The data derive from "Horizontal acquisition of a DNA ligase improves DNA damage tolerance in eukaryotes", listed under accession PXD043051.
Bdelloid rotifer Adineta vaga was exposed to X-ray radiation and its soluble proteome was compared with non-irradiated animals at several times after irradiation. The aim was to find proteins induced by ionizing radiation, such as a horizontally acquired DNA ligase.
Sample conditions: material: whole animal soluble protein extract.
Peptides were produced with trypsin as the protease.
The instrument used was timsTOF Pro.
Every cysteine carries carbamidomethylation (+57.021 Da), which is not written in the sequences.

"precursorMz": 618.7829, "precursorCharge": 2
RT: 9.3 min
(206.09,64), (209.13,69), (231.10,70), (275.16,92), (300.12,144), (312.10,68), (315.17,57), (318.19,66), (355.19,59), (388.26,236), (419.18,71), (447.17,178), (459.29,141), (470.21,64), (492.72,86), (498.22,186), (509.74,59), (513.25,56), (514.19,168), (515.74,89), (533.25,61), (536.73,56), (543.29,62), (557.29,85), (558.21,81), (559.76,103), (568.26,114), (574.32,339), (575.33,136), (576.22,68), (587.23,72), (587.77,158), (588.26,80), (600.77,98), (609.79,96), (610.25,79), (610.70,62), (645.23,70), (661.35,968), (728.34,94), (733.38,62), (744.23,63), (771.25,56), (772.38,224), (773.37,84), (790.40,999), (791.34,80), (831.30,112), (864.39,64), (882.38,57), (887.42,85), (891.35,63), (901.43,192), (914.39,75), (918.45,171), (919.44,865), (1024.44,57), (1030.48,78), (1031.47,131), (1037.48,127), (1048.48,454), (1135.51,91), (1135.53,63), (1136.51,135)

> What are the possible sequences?
1. TSEEESN(deam)ALQK, probability 98%

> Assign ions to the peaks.
790.40: y7; 661.35: y6; 919.44: y8; 1048.48: y9; 574.32: y5; 388.26: y3; 772.38: y7-H2O; 901.43: y8-H2O; 447.17: b4; 300.12: b3-H2O; 459.29: y4; 1031.47: y9-NH3; 568.26: y10^2; 831.30: b8-H2O; 609.79: precursor-H2O^2; 1135.51: y10; 515.74: y9-H2O^2; 557.29: y5-NH3; 773.37: y7-NH3; 558.21: b5-H2O; 1030.48: y9-H2O; 419.18: a4; 645.23: b6-H2O; 576.22: b5